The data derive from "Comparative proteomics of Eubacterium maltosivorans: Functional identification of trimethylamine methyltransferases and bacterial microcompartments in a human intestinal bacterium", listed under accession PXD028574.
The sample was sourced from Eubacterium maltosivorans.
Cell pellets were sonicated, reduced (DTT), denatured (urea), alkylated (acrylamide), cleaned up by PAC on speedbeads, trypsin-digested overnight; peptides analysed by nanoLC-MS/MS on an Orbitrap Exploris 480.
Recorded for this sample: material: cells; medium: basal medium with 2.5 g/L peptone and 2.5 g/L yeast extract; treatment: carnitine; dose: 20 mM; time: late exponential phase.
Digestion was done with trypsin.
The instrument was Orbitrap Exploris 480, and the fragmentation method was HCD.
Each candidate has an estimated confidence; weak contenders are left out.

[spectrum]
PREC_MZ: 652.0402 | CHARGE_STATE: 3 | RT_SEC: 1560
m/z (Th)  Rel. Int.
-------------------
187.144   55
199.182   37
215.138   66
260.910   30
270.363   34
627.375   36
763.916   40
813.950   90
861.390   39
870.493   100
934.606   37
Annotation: 870.49 [y(16)(2+)]; 813.95 [y(15)(2+)]; 215.14 [b(2)]; 187.14 [a(2)]
Peptide call: TLITNVEIIDATGRRPGK - 60%; or anything else - 40%
Neutral mass: 1953.099 Da